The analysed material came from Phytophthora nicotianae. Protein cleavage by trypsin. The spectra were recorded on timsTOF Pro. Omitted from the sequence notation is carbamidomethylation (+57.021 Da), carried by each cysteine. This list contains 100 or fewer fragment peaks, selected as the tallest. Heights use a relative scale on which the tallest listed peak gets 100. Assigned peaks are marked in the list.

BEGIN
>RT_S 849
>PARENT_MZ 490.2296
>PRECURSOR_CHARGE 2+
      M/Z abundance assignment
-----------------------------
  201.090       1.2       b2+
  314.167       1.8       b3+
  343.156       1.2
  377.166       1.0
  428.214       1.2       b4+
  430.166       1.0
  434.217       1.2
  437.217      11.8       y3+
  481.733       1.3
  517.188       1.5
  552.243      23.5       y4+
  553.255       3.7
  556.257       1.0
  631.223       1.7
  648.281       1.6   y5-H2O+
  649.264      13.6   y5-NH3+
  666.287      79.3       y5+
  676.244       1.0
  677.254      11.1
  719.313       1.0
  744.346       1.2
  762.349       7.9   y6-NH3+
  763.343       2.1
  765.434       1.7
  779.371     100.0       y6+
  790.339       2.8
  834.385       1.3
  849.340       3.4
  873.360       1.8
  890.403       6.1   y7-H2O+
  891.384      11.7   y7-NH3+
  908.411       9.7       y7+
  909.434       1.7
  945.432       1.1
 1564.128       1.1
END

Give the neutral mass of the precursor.
978.445 Da, which is the difference m/z − 1.00728 multiplied by 2.

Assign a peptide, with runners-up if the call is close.
AELNDFDR - 99%

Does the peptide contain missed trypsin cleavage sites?
Count: 0.